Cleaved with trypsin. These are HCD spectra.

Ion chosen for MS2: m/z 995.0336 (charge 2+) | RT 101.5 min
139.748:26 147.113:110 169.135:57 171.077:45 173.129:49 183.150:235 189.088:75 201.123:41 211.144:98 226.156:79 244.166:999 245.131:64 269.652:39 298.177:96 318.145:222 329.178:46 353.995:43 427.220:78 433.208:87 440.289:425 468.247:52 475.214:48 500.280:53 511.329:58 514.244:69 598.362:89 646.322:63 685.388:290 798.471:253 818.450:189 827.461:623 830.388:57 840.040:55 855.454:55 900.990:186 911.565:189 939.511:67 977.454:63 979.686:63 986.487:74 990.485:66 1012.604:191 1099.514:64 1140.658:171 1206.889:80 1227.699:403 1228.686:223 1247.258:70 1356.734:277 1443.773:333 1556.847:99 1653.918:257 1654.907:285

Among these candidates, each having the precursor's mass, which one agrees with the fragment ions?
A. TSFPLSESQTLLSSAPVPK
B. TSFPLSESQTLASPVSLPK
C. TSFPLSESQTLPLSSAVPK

A, peptide TSFPLSESQTLLSSAPVPK.

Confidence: confident
Peak annotations: 147.113 is y1, 171.077 is b2-H2O, 173.129 is internal-LS-CO, 183.150 is internal-PL-CO, 189.088 is b2, 201.123 is internal-LS, 211.144 is internal-PL, 226.156 is y2-H2O, 244.166 is y2, 245.131 is internal-FP, 298.177 is internal-PLS, 318.145 is b3-H2O, 427.220 is internal-PLSE, 433.208 is b4, 440.289 is y4, 511.329 is y5, 598.362 is y6, 685.388 is y7, 798.471 is y8, 818.450 is y16-H2O^2, 827.461 is y16^2, 900.990 is y17^2, 911.565 is y9, 977.454 is b9, 1012.604 is y10, 1140.658 is y11, 1227.699 is y12, 1356.734 is y13, 1443.773 is y14, 1556.847 is y15, 1653.918 is y16